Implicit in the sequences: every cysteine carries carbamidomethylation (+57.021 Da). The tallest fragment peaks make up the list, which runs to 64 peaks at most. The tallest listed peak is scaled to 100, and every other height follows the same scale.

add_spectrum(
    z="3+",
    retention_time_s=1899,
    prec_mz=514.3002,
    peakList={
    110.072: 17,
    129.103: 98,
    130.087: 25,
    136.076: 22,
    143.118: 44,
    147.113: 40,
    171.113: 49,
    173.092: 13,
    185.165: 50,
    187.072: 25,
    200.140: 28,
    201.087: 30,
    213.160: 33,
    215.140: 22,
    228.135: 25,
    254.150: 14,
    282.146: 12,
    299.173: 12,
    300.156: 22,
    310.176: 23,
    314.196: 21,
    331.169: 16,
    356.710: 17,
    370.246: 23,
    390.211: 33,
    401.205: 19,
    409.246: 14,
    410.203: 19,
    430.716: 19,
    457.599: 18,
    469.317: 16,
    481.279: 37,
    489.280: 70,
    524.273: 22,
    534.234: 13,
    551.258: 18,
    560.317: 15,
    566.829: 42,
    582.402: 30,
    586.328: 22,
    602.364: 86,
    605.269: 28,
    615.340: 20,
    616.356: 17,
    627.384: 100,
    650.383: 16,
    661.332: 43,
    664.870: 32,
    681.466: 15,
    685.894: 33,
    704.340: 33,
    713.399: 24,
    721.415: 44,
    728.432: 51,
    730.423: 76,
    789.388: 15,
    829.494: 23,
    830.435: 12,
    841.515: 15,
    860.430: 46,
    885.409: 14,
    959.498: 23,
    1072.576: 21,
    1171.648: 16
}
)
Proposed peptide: GIAKVLVAQHDVYK 99%
Matched intensity: 42%
Organism: Homo sapiens
Measured neutral mass: 1539.879 Da
Fragment ions:
110.07	imm. H
129.10	y1-H2O
130.09	y1-NH3
136.08	imm. Y
143.12	a2
147.11	y1
171.11	b2
299.17	int(VAQ)
310.18	y2
331.17	y5^2+
370.25	b4
409.25	y3
430.72	y7^2+
457.60	y12^3+
469.32	b5
524.27	y4
566.83	b11^2+
582.40	b6
586.33	y10^2+
616.36	b12^2+
650.38	y11^2+
661.33	y5
681.47	b7
685.89	y12^2+
789.39	y6
860.43	y7
959.50	y8
1072.58	y9
1171.65	y10

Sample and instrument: This one is from Homo sapiens. The data were collected using HCD fragmentation.